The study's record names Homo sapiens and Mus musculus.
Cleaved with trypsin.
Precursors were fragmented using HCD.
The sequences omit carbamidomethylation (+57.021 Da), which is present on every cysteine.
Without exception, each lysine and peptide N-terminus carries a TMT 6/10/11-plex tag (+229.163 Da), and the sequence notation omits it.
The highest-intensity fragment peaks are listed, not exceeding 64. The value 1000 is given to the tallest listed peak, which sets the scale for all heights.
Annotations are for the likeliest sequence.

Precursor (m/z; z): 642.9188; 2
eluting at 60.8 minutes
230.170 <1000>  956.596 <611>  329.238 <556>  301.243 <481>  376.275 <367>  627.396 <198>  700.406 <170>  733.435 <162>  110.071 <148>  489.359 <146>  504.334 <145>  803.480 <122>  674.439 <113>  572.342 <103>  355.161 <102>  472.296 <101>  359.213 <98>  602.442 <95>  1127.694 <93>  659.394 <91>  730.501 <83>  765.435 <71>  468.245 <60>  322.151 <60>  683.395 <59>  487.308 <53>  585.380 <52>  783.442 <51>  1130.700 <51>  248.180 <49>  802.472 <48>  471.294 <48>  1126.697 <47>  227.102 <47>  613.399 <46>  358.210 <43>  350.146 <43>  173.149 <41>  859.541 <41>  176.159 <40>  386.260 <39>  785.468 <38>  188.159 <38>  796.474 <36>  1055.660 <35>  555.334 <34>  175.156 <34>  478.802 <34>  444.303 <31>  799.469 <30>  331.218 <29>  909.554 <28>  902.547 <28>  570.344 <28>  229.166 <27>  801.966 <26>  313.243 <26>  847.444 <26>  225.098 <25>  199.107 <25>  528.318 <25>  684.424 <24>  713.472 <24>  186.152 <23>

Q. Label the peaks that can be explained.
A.
| m/z | ion |
|---|---|
| 230.170 | cleaved tag |
| 956.596 | y(6) |
| 329.238 | b(1) |
| 301.243 | a(1) |
| 376.275 | y(1) |
| 489.359 | y(2) |
| 355.161 | PEQ internal |
| 602.442 | y(3) |
| 730.501 | y(4) |
| 468.245 | PEQL internal |
| 683.395 | b(4) |
| 859.541 | y(5) |
| 796.474 | b(5) |
| 555.334 | b(3) |
| 478.802 | y(6)++ |
| 909.554 | b(6) |
| 713.472 | y(4)-NH3 |

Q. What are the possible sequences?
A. VPEQLLK, very high
Likely also present: EIIDM[Oxidation]IKPDHVEGIQK (4+, m/z 642.87): b(2) 472.296, y(2) 504.334, b(3) 585.380, y(4) 674.439, b(4) 700.406, y(5) 803.480, b(5) 847.444, y(6) 902.547